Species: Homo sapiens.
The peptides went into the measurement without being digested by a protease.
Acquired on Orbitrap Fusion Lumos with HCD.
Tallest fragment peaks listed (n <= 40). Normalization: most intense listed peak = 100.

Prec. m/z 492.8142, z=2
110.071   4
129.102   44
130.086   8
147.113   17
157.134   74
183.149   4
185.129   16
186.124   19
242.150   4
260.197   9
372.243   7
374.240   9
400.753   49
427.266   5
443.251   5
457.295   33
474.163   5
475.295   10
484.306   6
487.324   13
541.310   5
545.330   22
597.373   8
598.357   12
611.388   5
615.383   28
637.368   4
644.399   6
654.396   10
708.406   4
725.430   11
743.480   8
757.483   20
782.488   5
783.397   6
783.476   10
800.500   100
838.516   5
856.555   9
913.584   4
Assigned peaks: y1 147.11, y2 260.20, y3 374.24, y4 487.32, y5 615.38, y6 743.48, y6^2 372.24, y7 800.50, y7^2 400.75, y8 913.58, y8^2 457.30, b2 185.13, b3 242.15, b6 611.39, b7 725.43, b8 838.52, y1-H2O 129.10, y1-NH3 130.09, y5-NH3 598.36, y7-NH3 783.48, b7-NH3 708.41, a2 157.13, p-NH3^2 484.31, internal GK 186.12, internal LGKQ 427.27
Plausible peptides:
1) ALGKQLNLK [0.99]
Modified residues: none
Precursor error: +1.1 ppm
Explained intensity: 80%
Cleavages seen: 8 of 8
Precursor neutral mass: 983.614 Da